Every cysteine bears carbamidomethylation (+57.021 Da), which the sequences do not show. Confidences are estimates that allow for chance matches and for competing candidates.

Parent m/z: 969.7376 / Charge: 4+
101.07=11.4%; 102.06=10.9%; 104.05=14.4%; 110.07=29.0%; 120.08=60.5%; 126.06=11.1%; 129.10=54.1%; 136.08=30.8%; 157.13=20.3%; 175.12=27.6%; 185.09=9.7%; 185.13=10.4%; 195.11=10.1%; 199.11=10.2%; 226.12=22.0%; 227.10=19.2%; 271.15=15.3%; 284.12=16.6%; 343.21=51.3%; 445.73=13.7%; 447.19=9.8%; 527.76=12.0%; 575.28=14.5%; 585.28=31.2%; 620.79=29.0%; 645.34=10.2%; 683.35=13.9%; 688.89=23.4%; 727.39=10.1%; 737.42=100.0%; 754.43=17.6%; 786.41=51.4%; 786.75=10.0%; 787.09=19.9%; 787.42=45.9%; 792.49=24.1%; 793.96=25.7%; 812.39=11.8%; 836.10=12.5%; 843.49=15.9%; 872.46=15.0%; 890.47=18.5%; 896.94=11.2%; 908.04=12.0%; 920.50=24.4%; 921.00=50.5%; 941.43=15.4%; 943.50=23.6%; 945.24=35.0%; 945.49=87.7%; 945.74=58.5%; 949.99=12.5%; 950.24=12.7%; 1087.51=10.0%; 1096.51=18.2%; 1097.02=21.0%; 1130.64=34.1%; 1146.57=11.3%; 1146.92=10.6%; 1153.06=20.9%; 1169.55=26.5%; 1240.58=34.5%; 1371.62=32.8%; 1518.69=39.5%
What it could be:
#1 NRPLSDEELDAMFPEGYKVLPPPAGYVPIRT(+79.97)PAR	0.99
Monoisotopic mass: 3874.9117 Da
Intensity explained: 75%
Source protein: Splicing factor 3B subunit 1 (SF3B1, O75533)
Location: 396-429
Precursor neutral mass: 3874.921 Da
Interpreted peaks: 102.06 -> E immonium, 104.05 -> M immonium, 120.08 -> F immonium, 175.12 -> y1, 195.11 -> internal PP, 199.11 -> internal PE-CO, 226.12 -> internal PAG, 227.10 -> internal PE, 271.15 -> b2, 284.12 -> internal PEG, 343.21 -> y3, 445.73 -> y7^2, 447.19 -> internal PEGY, 527.76 -> b9^2, 575.28 -> internal PEGYK, 585.28 -> b10^2, 620.79 -> b11^2, 683.35 -> b6, 688.89 -> y13-H3PO4^2, 737.42 -> y14-H3PO4^2, 786.41 -> y14^2, 786.75 -> y21^3, 787.09 -> y21^3 13C, 787.42 -> y21^3 13C2, 792.49 -> y7-H3PO4, 793.96 -> y15-H3PO4^2, 812.39 -> b7, 843.49 -> y16-H3PO4^2, 872.46 -> y7-H2O, 890.47 -> y7, 941.43 -> b8, 945.24 -> precursor-H3PO4^4, 945.49 -> precursor-H3PO4^4 13C, 945.74 -> precursor-H3PO4^4 13C2, 1087.51 -> b19-H2O^2, 1096.51 -> b19^2, 1097.02 -> b19^2 13C, 1130.64 -> y21-H3PO4^2, 1153.06 -> b20^2, 1169.55 -> b10, 1240.58 -> b11, 1371.62 -> b12, 1518.69 -> b13

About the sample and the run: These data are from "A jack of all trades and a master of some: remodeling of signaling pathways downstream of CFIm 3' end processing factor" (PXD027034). Sample origin: Homo sapiens. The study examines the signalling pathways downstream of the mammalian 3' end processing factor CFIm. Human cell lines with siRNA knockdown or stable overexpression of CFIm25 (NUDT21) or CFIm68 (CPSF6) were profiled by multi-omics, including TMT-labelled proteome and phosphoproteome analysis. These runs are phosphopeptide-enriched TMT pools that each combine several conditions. Experimental condition: material: cultured cells (cell line). Recorded on Q Exactive HF.